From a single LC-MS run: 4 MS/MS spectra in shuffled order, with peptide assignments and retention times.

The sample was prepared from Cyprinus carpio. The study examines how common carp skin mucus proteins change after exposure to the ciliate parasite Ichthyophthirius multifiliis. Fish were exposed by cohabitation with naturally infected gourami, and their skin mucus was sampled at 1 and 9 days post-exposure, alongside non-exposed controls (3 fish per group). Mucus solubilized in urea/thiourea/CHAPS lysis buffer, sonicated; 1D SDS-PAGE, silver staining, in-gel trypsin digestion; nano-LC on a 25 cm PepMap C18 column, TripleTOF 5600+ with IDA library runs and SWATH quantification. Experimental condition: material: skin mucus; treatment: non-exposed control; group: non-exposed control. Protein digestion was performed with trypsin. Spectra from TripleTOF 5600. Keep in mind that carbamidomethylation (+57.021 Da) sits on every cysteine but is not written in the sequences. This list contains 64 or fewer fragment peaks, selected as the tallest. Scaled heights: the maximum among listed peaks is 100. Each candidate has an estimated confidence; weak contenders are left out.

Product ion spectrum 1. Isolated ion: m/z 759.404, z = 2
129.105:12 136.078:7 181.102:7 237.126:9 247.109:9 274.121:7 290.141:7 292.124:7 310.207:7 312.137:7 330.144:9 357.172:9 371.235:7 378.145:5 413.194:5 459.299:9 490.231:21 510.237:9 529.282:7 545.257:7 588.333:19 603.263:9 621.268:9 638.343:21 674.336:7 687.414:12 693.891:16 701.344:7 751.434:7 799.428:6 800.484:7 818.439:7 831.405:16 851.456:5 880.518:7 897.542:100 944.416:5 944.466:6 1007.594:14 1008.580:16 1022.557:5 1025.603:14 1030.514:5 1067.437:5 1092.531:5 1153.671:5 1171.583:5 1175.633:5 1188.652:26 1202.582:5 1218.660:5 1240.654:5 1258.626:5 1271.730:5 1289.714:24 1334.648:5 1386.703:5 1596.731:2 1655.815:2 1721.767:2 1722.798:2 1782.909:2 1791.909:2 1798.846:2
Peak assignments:
  459.299 y4
  588.333 y5 +E
  687.414 y6 +V
  800.484 y7 +L
  897.542 y8 +P
  1025.603 y9 +Q
  1188.652 y10 +Y
  1289.714 y11 +T
  693.891 y12++ +P
  330.144 b3 +MPT
  621.268 b5 +YQ
  831.405 b7 +PL
  1258.626 b11
  880.518 y8-NH3
  1007.594 y9-H2O
  1008.580 y9-NH3
  312.137 b3-H2O
  603.263 b5-H2O
  490.231 int. PTYQ
  136.078 Y immonium
Likeliest peptide: MPTYQPLVEQAIK (99%)
Eluted at 55.4 min

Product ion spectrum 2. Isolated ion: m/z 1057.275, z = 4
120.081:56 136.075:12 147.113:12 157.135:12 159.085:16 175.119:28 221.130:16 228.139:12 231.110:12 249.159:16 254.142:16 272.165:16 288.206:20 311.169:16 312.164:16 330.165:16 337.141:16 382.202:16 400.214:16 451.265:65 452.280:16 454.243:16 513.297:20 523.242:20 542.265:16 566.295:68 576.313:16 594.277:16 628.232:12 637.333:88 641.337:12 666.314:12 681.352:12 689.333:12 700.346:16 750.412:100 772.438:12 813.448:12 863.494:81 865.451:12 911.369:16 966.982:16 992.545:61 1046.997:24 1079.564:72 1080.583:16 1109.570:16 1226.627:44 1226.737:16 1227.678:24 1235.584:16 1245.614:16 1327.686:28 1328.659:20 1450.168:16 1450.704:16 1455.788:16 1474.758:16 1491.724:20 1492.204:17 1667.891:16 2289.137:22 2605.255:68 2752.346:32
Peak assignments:
  175.119 y1 +R
  288.206 y2 +I
  451.265 y3 +Y
  566.295 y4 +D
  637.333 y5 +A
  750.412 y6 +L
  863.494 y7 +L
  992.545 y8 +E
  1079.564 y9 +S
  1226.627 y10 +F
  1327.686 y11 +T
  1474.758 y12 +F
  272.165 b3 +ALS
  400.214 b4 +Q
  513.297 b5 +L
  1109.570 b19++
  2289.137 b20 +A
  1245.614 b22++ +SN
  2605.255 b23 +D
  2752.346 b24 +F
  1450.168 b25++ +F
  382.202 b4-H2O
  1491.724 b26-H2O++
  1492.204 b26-NH3++
  157.135 a2
  330.165 int. SEL
  120.081 F immonium
  136.075 Y immonium
Likeliest peptide: ALSQLAEVEDRIEQLHQEQASNDFFTFSELLADYIR (99%)
Eluted at 122.9 min

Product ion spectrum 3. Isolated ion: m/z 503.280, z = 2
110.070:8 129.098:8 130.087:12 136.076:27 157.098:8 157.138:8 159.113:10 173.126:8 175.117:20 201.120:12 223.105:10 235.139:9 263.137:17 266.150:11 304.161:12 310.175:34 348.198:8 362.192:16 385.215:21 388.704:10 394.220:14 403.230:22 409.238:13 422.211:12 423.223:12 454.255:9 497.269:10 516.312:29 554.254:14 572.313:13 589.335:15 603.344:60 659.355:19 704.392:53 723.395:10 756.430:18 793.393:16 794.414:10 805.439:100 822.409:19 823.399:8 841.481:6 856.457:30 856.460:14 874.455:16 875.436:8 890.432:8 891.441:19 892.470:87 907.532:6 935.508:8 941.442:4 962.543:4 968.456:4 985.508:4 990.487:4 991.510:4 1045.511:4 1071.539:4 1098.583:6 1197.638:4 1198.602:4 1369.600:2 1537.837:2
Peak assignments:
  175.117 y1 +R
  304.161 y2 +E
  403.230 y3 +V
  516.312 y4 +L
  704.392 y6 +TS
  805.439 y7 +T
  892.470 y8 +S
  201.120 b2 +LS
  385.215 y3-H2O
  394.220 y7-H2O++
  874.455 y8-H2O
  875.436 y8-NH3
  173.126 a2
Likeliest peptide: LSTTSLVER (99%)
Eluted at 22.5 min

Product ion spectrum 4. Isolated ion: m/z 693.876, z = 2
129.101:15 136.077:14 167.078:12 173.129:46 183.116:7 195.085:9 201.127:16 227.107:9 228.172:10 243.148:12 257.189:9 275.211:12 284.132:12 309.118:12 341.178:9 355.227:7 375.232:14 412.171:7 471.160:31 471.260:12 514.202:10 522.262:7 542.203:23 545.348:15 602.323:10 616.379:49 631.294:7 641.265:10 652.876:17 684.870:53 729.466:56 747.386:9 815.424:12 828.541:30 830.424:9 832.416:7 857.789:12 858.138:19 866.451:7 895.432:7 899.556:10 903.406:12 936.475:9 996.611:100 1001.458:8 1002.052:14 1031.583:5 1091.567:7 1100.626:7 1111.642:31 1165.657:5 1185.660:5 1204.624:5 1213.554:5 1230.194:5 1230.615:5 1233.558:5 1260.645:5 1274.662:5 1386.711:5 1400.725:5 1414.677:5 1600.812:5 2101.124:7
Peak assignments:
  375.232 y3 +ISR
  545.348 y5 +GI
  616.379 y6 +A
  729.466 y7 +I
  828.541 y8 +V
  899.556 y9 +A
  996.611 y10 +P
  1111.642 y11 +D
  471.160 b4-NH3
  641.265 b6-NH3
  684.870 p-H2O++
Likeliest peptide: QM[Oxidation]DPAVIAGIISR (99%)
Eluted at 54.9 min